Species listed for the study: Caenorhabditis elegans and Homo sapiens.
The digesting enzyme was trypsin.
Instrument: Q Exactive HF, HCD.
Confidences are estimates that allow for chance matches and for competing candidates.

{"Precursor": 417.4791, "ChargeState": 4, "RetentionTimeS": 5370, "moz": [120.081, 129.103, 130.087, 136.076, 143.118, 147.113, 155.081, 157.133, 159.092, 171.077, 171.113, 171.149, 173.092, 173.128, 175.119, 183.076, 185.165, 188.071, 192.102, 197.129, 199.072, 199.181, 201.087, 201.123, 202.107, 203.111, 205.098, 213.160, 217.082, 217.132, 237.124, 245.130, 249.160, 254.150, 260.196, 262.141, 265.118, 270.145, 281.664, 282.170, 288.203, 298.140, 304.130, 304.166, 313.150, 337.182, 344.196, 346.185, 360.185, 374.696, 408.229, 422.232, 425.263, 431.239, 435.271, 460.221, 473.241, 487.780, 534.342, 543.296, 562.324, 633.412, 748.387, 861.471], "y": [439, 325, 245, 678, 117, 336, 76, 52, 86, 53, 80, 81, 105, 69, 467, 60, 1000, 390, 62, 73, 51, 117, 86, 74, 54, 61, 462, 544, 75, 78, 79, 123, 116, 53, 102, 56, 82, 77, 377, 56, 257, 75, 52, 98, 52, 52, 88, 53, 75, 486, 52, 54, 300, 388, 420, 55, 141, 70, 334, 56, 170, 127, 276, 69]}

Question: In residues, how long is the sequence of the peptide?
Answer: Residue count: 14.

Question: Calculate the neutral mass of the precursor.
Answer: 1665.887 Da, calculated as (m/z − 1.00728) × 4.

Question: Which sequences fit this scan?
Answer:
1. VLYTSELLGEHHIR (prob. 99%)

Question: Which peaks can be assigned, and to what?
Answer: 136.076 is immonium Y; 143.118 is internal LG-28; 171.113 is internal LG; 175.119 is y1; 185.165 is a2; 199.072 is internal SE-18; 213.160 is b2; 217.082 is internal SE; 237.124 is internal YT-28; 265.118 is internal YT; 281.664 is y4(2+); 288.203 is y2; 337.182 is y5-18(2+); 346.185 is y5(2+); 374.696 is y6(2+); 422.232 is y7-18(2+); 425.263 is y3; 431.239 is y7(2+); 487.780 is y8(2+); 543.296 is y9-18(2+); 562.324 is y4; 748.387 is y6; 861.471 is y7

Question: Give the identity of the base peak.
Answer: That's a2 at m/z 185.165, in other words the first 2 residues (VL), charge 1+, minus CO.